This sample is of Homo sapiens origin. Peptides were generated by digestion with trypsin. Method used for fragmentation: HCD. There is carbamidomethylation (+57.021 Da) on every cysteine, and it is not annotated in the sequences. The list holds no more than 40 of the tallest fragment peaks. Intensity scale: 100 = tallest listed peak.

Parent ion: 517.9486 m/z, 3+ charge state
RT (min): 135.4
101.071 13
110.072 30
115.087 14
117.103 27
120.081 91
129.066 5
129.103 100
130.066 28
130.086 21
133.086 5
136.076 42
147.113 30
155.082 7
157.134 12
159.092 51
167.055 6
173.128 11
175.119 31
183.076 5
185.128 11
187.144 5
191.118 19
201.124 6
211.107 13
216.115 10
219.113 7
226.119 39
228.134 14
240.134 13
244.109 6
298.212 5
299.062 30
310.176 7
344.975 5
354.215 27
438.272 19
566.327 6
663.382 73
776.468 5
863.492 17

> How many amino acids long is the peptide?
Residues: 13.

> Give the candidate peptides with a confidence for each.
VQAFGWSLPQKYK
Est. probability: 99%
Other contenders: nothing close

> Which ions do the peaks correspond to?
| m/z | ion |
|---|---|
| 101.07 | Q immonium |
| 120.08 | F immonium |
| 129.10 | y1-H2O |
| 130.09 | y1-NH3 |
| 136.08 | Y immonium |
| 147.11 | y1 |
| 159.09 | W immonium |
| 173.13 | internal SL-CO |
| 191.12 | internal AF-CO |
| 201.12 | internal SL |
| 211.11 | b2-NH3 |
| 216.12 | internal GW-CO |
| 219.11 | internal AF |
| 226.12 | internal PQ |
| 228.13 | b2 |
| 244.11 | internal GW |
| 310.18 | y2 |
| 354.22 | internal PQK |
| 438.27 | y3 |
| 566.33 | y4 |
| 663.38 | y5 |
| 776.47 | y6 |
| 863.49 | y7 |

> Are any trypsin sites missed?
The sequence shows 1: after K11.

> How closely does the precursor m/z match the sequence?
Using the theoretical m/z of 517.9488, one obtains an error of -0.4 ppm.

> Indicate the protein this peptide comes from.
C-Jun-amino-terminal kinase-interacting protein 4 (SPAG9, O60271), residues 643 to 655.